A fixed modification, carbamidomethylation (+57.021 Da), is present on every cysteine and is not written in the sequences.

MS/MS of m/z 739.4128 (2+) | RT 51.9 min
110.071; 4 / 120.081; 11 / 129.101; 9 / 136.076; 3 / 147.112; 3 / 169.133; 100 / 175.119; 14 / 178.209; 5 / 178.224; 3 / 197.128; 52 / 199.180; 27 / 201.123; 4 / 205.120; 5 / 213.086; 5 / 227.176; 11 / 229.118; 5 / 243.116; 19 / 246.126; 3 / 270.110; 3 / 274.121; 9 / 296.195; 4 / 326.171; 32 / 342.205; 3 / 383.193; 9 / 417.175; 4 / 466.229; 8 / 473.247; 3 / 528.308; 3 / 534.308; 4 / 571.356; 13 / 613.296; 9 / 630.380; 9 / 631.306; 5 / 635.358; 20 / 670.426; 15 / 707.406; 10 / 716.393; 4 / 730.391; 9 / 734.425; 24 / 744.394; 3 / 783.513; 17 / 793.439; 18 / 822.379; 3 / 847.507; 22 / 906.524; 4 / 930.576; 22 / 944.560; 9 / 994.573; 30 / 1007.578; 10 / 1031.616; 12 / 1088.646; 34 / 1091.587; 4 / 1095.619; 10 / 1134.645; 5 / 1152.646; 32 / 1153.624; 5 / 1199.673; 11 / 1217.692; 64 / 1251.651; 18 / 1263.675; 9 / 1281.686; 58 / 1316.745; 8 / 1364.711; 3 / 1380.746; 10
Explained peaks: imm. F (120.081); a(2) (169.133); y(1) (175.119); b(2) (197.128); VT internal (201.123); VE internal (229.118); b(3) (326.171); b(4) (383.193); b(5)-H2O (466.229); y(4) (534.308); y(5)-CH4SO (571.356); b(6)-H2O (613.296); b(6) (631.306); y(5) (635.358); y(6)-CH4SO (670.426); precursor-CH4SO 2+ (707.406); a(7) (716.393); precursor-H2O 2+ (730.391); y(6) (734.425); b(7) (744.394); y(7)-CH4SO (783.513); y(7) (847.507); y(8)-CH4SO (930.576); y(8) (994.573); y(9)-CH4SO (1031.616); y(10)-CH4SO (1088.646); y(9) (1095.619); y(10)-H2O (1134.645); y(10) (1152.646); y(11)-CH4SO (1217.692); y(11)-H2O (1263.675); y(11) (1281.686); y(12)-CH4SO (1316.745); y(12) (1380.746)
Interpretation: PVEGTFLVTM[Oxidation]LVR [probable, 90%]
Mods: oxidation on M10 | Monoisotopic mass: 1476.8010 Da | Precursor error: +6.8 ppm | Matched intensity: 75% | Backbone bonds with an ion: 10 of 12

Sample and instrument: Sample conditions: run type: standard; material: synthetic tryptic peptide pool. Tandem mass spectra were obtained on Orbitrap Fusion ETD by means of HCD fragmentation. Origin: chemical peptide synthesis.